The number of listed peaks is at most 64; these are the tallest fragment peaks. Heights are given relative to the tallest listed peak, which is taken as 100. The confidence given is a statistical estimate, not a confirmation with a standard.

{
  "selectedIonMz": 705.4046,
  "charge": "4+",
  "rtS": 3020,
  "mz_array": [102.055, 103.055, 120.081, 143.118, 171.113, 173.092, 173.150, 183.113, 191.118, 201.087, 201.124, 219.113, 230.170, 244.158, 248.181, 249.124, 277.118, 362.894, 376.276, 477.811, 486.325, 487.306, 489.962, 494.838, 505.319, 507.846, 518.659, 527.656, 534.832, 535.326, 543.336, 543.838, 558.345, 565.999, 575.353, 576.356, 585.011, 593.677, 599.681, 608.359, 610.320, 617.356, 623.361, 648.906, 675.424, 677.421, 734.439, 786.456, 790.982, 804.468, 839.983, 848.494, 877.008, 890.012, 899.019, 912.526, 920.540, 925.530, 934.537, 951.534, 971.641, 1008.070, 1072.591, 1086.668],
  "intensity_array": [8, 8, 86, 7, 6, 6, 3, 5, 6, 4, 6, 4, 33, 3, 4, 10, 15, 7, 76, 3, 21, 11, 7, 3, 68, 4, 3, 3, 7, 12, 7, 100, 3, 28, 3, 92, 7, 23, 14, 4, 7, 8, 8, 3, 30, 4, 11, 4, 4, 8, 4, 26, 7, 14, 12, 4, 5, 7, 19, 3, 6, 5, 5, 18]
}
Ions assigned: 376.276 is y1 +K(tmt), 505.319 is y2 +E, 576.356 is y3 +A, 675.424 is y4 +V, 804.468 is y5 +E, 951.534 is y6 +F, 971.641 is b4, 486.325 is b4++, 1086.668 is b5 +D, 543.838 is b5++, 362.894 is b5+++, 648.906 is b7++ +PI, 677.421 is b8++ +G, 734.439 is b9++ +N, 489.962 is b9+++, 790.982 is b10++ +L, 527.656 is b10+++, 848.494 is b11++ +N(deam), 565.999 is b11+++, 899.019 is b12++ +T, 599.681 is b12+++, 934.537 is b13++ +A, 623.361 is b13+++, 1008.070 is b14++ +F, 1072.591 is b15++ +E, 487.306 is y2-H2O, 244.158 is y2-H2O++, 558.345 is y3-H2O, 786.456 is y5-H2O, 477.811 is b4-NH3++, 534.832 is b5-H2O++, 535.326 is b5-NH3++, 839.983 is b11-NH3++, 890.012 is b12-H2O++, 925.530 is b13-H2O++, 143.118 is int. IG-CO, 171.113 is int. IG, 173.092 is int. TA, 191.118 is int. AF-CO, 201.087 is int. AE, 219.113 is int. AF, 249.124 is int. FE-CO, 277.118 is int. FE, 610.320 is int. PIGNLN(deam), 102.055 is imm. E, 120.081 is imm. F, 230.170 is cleaved tag
Matches: {"(tmt)-LRK(tmt)DDPIGNLN(deam)TAFEVAEK(tmt)": "98%"}
Modified residues: a TMT 6/10/11-plex tag on the N-terminus, a TMT 6/10/11-plex tag on K3, deamidation on N11 and a TMT 6/10/11-plex tag on K19
Chemical formula: C117[13C]12H211N28[15N]3O38
Mass error: +1.7 ppm
Intensity explained: 89%
Cleavages seen: 14 of 18
Stretches of unproven order: L1-D4, P6-I7

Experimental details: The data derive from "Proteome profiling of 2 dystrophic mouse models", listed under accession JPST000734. Sample organism: Mus musculus. Recorded for this sample: strain: C57BL/6 background; material: tibialis anterior muscle; health: mixed: healthy and Duchenne muscular dystrophy models; multiplexed genotypes: wild type, mdx, mdx52 (3 mice each); fraction: IEF fraction 47. Proteolysis was carried out with trypsin. Note that the data were acquired on Q Exactive with HCD fragmentation.